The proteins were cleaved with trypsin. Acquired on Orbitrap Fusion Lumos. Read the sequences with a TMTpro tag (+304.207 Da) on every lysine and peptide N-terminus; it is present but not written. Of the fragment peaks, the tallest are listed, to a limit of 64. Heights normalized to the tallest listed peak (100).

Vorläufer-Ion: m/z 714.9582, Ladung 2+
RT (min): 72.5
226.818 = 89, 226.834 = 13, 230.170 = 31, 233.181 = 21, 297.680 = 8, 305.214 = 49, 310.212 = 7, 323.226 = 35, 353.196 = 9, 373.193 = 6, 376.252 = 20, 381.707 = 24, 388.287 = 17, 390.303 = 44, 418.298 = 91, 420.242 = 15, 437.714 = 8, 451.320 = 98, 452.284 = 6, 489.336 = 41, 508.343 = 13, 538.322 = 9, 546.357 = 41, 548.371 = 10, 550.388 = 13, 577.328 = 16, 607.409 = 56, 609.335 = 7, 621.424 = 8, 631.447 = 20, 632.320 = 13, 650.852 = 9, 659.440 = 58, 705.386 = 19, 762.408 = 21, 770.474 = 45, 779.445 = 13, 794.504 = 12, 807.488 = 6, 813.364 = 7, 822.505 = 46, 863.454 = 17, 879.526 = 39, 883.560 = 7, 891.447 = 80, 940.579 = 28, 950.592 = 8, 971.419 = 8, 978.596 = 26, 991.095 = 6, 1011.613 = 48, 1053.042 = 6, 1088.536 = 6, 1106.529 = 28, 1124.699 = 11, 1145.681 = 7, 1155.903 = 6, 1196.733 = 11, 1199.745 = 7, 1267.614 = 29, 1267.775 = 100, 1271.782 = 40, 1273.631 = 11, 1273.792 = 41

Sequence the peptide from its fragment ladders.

Precursor m/z 714.9582 at 2+ works out to 1427.902 Da neutral mass.

From the C-terminus, the y series, with water plus one proton (19.018) as its origin:
y1 451.320: +432.302 = K(+304.21)
y2 550.388: +99.068 = V
y3 607.409: +57.021 = G
y4 770.474: +163.065 = Y
y5 883.560: +113.086 = L/I
y6 940.579: +57.019 = G
y7 1011.613: +71.034 = A
Between the last y ion and the whole peptide (MH+): 417.30 = L/I with the terminal +304.21

Beginning at a proton (1.007), read the b ions from the N-terminus:
b1 418.298: +417.291 = L/I with the terminal +304.21
b2 489.336: +71.038 = A
b3 546.357: +57.021 = G
b4 659.440: +113.083 = L/I
b5 822.505: +163.065 = Y
b6 879.526: +57.021 = G
b7 978.596: +99.070 = V
From the end of the b ladder to the whole peptide (MH+, less water): 432.30 = K(+304.21)

The peptide that matches is LAGLYGVK, with a calculated mass of 1427.900 Da. The mass differences alone cannot distinguish L from I.

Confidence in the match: 99%
Marked peaks: 451.320 y1, 418.298 b1, 659.440 b4, 607.409 y3, 305.214 whole tag, 1011.613 y7, 822.505 b5, 770.474 y4, 390.303 a1, 489.336 b2, 546.357 b3, 879.526 b6, 940.579 y6, 978.596 b7, 631.447 a4, 550.388 y2, 794.504 a5, 883.560 y5